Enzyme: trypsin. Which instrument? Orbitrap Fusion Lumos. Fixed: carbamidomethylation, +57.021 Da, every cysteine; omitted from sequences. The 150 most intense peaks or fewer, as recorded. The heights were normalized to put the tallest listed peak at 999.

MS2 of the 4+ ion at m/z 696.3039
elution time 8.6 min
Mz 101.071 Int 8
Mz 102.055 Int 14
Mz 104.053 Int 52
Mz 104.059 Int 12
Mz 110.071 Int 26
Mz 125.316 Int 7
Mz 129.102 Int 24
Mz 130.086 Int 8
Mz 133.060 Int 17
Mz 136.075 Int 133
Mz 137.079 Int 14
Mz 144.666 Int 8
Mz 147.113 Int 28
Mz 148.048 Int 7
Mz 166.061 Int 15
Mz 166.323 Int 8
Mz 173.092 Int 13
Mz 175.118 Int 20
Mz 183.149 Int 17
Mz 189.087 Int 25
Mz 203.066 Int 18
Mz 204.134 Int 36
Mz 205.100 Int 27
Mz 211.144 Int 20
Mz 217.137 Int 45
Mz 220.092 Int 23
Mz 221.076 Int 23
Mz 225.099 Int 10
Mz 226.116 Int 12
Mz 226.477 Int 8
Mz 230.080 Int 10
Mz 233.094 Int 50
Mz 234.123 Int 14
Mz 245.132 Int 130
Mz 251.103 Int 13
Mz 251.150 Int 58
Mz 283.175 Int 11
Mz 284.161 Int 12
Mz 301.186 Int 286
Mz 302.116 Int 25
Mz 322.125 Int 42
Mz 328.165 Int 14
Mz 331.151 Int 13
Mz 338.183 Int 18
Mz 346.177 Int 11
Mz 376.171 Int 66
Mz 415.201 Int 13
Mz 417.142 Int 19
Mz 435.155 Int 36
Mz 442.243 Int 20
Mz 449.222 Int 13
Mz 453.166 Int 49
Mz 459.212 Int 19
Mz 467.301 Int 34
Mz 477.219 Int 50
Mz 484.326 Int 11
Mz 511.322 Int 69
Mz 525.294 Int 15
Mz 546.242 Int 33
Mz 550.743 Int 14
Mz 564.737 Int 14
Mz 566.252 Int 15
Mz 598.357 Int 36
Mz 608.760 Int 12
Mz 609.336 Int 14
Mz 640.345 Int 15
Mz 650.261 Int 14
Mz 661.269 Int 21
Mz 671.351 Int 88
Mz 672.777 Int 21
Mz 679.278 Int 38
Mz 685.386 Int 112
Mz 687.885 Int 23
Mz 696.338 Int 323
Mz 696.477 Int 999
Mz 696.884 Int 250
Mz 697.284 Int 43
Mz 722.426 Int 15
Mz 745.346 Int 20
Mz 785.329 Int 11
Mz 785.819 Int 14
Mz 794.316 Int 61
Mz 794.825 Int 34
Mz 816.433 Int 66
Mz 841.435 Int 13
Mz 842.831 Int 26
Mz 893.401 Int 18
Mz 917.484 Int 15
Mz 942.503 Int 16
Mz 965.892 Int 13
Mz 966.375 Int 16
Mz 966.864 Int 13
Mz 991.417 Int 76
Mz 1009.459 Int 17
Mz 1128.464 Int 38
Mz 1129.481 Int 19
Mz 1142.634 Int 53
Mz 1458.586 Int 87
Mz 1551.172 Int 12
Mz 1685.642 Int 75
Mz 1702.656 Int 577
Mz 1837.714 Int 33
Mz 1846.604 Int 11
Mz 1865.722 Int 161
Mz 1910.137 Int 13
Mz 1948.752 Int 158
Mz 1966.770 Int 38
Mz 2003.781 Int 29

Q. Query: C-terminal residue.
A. K (lysine).

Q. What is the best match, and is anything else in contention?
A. GRLDSSEMDHSENEDYTMSSPLPGK, 0.99

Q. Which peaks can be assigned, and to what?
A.
147.113	y1
204.134	y2
301.186	y3
511.322	y5
598.357	y6
685.386	y7
816.433	y8
917.484	y9
442.243	b4
745.346	b7
991.417	b9
1128.464	b10
564.737	b10++
672.777	b12++
1458.586	b13
794.316	b14++
1702.656	b15
1865.722	b16
1966.770	b17
129.102	y1-H2O
130.086	y1-NH3
283.175	y3-H2O
284.161	y3-NH3
1685.642	b15-NH3
842.831	b15-H2O++
1948.752	b17-H2O
1837.714	a16
183.149	internal PL-CO
203.066	internal DS
205.100	internal TM-CO
211.144	internal PL
225.099	internal HS
233.094	internal TM
435.155	internal SSEM
102.055	immonium E
104.053	immonium M
110.071	immonium H
136.075	immonium Y
137.079	immonium Y isotope
794.825	b14++ isotope

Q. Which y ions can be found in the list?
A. y1, y2, y3, y5, y6, y7, y8 and y9.

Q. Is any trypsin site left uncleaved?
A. The enzyme failed to cut after R2, giving a count of 1.

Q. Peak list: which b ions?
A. b4, b7, b9, b10, b12, b13, b14, b15, b16 and b17.

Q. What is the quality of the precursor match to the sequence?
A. The error is +0.3 ppm, given a calculated m/z of 696.3037.